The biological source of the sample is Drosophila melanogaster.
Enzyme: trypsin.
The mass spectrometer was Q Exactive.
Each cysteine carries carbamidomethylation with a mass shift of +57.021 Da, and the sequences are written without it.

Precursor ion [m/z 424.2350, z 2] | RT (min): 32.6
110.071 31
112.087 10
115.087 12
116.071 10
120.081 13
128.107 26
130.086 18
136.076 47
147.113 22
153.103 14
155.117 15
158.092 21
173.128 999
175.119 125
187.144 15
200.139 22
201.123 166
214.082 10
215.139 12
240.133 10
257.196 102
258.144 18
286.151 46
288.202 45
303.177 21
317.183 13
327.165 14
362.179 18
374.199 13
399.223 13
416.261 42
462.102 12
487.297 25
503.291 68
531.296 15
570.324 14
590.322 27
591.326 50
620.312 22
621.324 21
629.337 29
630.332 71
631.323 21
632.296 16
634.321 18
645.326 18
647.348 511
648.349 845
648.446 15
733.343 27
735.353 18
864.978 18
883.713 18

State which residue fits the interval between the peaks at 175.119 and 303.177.
Gap of 128.058 observed, consistent with residue mass 128.059 for glutamine (Q).

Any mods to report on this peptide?
No, none.

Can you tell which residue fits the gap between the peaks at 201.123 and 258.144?
Spacing 57.021 -> glycine (G), residue mass 57.021.

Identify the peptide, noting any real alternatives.
1. SLGSSIQR, 0.99

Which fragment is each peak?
{"175.119": "y1", "303.177": "y2", "416.261": "y3", "503.291": "y4", "590.322": "y5", "647.348": "y6", "201.123": "b2", "258.144": "b3", "158.092": "y1-NH3", "286.151": "y2-NH3", "629.337": "y6-H2O", "240.133": "b3-H2O", "327.165": "b4-H2O", "173.128": "a2", "112.087": "R-NH3 immonium"}